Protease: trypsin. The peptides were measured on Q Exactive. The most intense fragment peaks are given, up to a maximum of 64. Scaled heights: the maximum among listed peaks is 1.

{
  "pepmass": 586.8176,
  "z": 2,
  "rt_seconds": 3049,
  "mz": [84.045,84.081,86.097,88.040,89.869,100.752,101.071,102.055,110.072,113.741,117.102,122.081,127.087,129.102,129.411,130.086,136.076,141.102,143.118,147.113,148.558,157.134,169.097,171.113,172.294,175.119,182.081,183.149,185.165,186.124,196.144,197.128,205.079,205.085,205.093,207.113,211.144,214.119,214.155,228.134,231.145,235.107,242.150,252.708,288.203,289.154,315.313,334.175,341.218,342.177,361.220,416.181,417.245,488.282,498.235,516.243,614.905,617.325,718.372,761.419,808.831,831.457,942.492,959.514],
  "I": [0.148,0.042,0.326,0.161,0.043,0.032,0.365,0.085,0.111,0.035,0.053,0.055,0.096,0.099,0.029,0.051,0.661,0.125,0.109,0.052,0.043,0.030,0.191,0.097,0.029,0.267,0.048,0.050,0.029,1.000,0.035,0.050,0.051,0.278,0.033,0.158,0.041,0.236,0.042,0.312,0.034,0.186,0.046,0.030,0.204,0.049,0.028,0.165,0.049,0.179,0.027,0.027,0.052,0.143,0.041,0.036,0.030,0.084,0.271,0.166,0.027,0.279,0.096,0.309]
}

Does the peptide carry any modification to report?
No, there is none to report.

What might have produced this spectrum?
NVQLTEAEIR
Estimated confidence: secure
Other possibilities: n/a

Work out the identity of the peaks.
84.045 imm E-H2O | 86.097 imm L/I | 101.071 imm Q | 102.055 imm E | 175.119 y1 | 186.124 a2 | 214.119 b2 | 214.155 QL-CO internal | 228.134 VQ internal | 242.150 QL internal | 288.203 y2 | 341.218 VQL internal | 342.177 b3 | 417.245 y3 | 488.282 y4 | 617.325 y5 | 718.372 y6 | 831.457 y7 | 942.492 y8-NH3 | 959.514 y8

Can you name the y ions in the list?
y1, y2, y3, y4, y5, y6, y7 and y8.